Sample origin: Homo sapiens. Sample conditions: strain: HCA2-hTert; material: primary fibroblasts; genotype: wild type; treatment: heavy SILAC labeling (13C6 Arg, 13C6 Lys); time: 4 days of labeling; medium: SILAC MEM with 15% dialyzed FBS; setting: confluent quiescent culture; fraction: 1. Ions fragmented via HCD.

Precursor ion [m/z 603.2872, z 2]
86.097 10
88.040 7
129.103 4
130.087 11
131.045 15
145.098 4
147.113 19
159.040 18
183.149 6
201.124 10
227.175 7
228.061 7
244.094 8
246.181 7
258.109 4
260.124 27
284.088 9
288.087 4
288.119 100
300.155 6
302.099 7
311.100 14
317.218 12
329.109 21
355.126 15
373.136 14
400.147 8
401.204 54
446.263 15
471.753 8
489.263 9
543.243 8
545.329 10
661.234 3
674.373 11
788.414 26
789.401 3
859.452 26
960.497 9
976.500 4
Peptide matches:
  (carb)-DSTANEVEAVK	0.99
Calculated mass: 1204.5572 Da
Precursor error: +2.2 ppm
Share of listed intensity explained: 49%
Cleavages seen: 10 of 10
Organism: Homo sapiens
Order not shown by the fragments: none
Explained peaks: y1 (147.113), y2 (246.181), y3 (317.218), y4 (446.263), y5 (545.329), y6 (674.373), y7 (788.414), y8 (859.452), y9 (960.497), b1 (159.040), y1-H2O (129.103), y1-NH3 (130.087), y9-H2O^2 (471.753), b2-H2O (228.061), b3-H2O (329.109), b4-H2O (400.147), a1 (131.045), int. NE (244.094), int. STA (260.124), int. VEA (300.155), imm D (88.040)